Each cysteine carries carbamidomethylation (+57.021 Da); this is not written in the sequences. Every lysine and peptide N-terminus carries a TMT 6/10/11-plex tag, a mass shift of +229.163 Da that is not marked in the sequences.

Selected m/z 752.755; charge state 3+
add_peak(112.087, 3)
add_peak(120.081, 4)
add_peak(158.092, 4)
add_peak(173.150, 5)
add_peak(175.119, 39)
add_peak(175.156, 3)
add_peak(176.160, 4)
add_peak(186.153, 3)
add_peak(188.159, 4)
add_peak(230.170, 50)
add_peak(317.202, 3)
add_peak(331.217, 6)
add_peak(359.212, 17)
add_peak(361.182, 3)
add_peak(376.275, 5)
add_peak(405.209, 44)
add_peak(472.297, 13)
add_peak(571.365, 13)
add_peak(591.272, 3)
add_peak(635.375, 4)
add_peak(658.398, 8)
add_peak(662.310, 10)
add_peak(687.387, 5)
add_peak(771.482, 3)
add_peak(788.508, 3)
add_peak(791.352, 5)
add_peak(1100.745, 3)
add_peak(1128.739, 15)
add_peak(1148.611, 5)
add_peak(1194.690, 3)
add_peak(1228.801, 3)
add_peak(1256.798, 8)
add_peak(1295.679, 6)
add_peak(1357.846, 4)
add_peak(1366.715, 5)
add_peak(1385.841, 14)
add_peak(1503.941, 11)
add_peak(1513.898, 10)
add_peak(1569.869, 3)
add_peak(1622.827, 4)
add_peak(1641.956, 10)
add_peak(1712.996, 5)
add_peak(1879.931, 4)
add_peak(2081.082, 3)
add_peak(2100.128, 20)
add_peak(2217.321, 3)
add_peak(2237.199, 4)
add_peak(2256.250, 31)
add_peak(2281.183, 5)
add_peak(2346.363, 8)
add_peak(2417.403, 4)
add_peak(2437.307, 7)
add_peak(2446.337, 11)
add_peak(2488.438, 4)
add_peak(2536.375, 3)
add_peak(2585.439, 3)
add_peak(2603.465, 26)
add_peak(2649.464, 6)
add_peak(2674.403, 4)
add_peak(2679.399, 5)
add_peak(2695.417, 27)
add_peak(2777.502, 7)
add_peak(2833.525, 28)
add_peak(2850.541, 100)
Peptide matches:
1. SLAADFVESKDVCK (low, 50%)
Explained peaks: 120.081 is F immonium; 230.170 is cleaved tag; 317.202 is b1; 376.275 is y1; 635.375 is y3; 687.387 is b5; 1194.690 is y6; 1569.869 is y9; 2256.250 is precursor

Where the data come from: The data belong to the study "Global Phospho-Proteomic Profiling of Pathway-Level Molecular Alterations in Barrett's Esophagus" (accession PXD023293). This one is from Homo sapiens. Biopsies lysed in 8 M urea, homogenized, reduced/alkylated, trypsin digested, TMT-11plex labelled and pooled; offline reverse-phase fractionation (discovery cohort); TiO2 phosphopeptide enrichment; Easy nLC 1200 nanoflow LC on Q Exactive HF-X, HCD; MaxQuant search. Sample conditions: material: esophageal biopsy; multiplexed: Barrett's esophagus, paired adjacent normal and non-Barrett's control biopsies. For digestion, trypsin was used. Acquisition instrument: Q Exactive HF-X. Fragment m/z values are singly charged equivalents where a charge could be assigned, and as recorded otherwise.